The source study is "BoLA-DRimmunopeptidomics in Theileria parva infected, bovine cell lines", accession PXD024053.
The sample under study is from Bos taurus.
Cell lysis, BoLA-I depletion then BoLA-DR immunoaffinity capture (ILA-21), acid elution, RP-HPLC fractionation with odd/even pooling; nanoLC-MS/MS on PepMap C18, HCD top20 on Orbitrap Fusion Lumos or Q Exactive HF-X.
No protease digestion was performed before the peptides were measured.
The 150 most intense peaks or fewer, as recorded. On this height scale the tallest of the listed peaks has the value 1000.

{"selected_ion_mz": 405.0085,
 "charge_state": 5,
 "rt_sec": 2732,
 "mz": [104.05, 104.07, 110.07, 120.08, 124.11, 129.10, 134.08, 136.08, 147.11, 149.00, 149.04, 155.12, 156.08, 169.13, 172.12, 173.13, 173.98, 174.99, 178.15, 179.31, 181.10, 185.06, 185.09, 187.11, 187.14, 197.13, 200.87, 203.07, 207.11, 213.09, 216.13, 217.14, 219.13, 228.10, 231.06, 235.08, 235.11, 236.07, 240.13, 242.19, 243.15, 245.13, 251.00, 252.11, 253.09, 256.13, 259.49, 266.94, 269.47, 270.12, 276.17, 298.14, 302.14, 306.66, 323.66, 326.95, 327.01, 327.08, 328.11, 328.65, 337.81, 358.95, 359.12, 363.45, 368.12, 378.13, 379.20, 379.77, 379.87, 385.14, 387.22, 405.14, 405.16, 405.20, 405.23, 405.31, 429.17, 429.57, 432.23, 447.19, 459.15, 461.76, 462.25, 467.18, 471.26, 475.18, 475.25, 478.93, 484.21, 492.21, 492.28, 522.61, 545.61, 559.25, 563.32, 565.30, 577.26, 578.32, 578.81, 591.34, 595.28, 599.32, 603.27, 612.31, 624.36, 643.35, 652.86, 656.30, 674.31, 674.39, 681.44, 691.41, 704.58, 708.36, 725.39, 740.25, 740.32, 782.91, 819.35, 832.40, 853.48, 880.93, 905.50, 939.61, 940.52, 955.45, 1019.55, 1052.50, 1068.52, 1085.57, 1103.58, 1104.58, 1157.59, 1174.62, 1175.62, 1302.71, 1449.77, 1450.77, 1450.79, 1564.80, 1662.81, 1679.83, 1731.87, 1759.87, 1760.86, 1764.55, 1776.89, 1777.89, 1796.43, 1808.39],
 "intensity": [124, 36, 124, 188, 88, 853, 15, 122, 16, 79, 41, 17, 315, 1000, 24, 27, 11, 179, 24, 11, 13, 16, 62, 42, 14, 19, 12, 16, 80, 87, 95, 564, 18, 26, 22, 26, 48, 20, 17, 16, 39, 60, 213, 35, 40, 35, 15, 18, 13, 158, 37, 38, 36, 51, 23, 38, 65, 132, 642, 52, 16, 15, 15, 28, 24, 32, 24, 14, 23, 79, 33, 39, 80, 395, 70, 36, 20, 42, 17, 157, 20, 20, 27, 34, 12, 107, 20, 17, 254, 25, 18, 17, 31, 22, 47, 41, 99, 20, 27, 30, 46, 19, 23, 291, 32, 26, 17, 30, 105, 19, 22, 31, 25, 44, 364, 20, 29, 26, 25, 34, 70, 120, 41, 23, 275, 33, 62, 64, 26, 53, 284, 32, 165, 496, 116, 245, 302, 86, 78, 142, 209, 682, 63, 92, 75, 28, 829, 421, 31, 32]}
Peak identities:
  156.08 y1
  270.12 y2
  385.14 y3
  484.21 y4
  612.31 y5
  306.66 y5^2+
  725.39 y6
  853.48 y7
  940.52 y8
  1103.58 y9
  1174.62 y10
  1302.71 y11
  1449.77 y12
  1564.80 y13
  782.91 y13^2+
  1679.83 y14
  1776.89 y15
  245.13 b2
  252.11 y2-H2O
  253.09 y2-NH3
  368.12 y3-NH3
  467.18 y4-NH3
  595.28 y5-NH3
  298.14 y5-NH3^2+
  708.36 y6-NH3
  461.76 y8-H2O^2+
  462.25 y8-NH3^2+
  1085.57 y9-H2O
  1157.59 y10-NH3
  578.81 y10-H2O^2+
  643.35 y11-NH3^2+
  1662.81 y14-NH3
  1759.87 y15-NH3
  217.14 a2
  185.09 int(PD-CO)
  203.07 int(DD-CO)
  207.11 int(AY-CO)
  213.09 int(PD)
  216.13 int(SK)
  231.06 int(DD)
  235.11 int(AY)
  242.19 int(KI)
  276.17 int(FK)
  328.11 int(PDD)
  378.13 int(DDF)
  379.20 int(YSK)
  459.15 int(MPDD)
  475.18 int(PDDF)
  492.28 int(YSKI)
  603.27 int(PDDFK)
  674.31 int(PDDFKA)
  104.05 immonium M
  110.07 immonium H
  120.08 immonium F
  136.08 immonium Y
  1104.58 y9 13C
  1175.62 y10 13C
  1450.77 y12 13C
  1760.86 y15-NH3 13C
  1777.89 y15 13C
Peptide candidates:
- LMPDDFKAYSKIKVDNH	0.99
Elemental formula: C91H141N23O27S; Calculated monoisotopic mass: 2020.0088 Da; Matched intensity: 62%; Measured neutral mass: 2020.006 Da; Stretches of unproven order: L1-M2